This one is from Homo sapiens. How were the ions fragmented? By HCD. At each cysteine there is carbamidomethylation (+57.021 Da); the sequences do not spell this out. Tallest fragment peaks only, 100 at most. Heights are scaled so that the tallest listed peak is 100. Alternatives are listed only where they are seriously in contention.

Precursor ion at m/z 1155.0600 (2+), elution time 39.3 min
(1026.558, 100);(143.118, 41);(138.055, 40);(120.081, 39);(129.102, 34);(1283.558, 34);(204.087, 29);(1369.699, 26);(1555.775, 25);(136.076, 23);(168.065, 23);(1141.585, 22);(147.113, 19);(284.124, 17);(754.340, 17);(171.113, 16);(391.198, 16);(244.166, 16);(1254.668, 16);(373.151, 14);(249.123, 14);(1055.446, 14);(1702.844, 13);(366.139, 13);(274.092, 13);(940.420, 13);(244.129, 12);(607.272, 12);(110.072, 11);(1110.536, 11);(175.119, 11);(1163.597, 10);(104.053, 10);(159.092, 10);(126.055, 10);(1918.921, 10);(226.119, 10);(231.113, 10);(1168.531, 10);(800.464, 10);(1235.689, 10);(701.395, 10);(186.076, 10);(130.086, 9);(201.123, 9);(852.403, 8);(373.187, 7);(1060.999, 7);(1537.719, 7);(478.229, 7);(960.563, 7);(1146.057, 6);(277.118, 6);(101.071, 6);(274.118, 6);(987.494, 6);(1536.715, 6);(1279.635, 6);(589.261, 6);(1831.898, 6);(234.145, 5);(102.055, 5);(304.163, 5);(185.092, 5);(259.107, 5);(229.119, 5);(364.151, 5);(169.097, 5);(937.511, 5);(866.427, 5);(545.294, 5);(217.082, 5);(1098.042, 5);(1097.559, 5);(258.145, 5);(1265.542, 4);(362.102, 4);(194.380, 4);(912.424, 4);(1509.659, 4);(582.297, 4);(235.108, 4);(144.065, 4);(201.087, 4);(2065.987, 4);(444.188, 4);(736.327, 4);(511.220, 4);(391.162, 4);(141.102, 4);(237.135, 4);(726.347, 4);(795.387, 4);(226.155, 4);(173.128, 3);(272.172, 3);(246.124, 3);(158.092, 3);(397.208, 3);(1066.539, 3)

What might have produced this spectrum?
DKFSEFWDLDPEVRPTSAVA
Reliability: secure, 99%

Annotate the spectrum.
102.055: imm(E)
120.081: imm(F)
159.092: imm(W)
171.113: y2-H2O
201.123: internal-DL-CO
217.082: internal-SE
226.119: b2-H2O
229.119: internal-DL
235.108: internal-FS
244.129: b2
249.123: internal-EF-CO
258.145: internal-SAV
259.107: internal-EF-H2O
277.118: internal-EF
364.151: internal-FSE
373.187: b3-H2O
391.198: b3
478.229: b4
511.220: internal-FSEF
545.294: y6
589.261: b5-H2O
607.272: b5
701.395: y7
726.347: a6
736.327: b6-H2O
754.340: b6
800.464: y8
912.424: a7
940.420: b7
1026.558: y10
1055.446: b8
1060.999: b18++
1110.536: b19++
1141.585: y11
1146.057: precursor-H2O++
1168.531: b9
1254.668: y12
1265.542: b10-H2O
1283.558: b10
1369.699: y13
1509.659: b12
1555.775: y14
1702.844: y15
1831.898: y16
1918.921: y17
2065.987: y18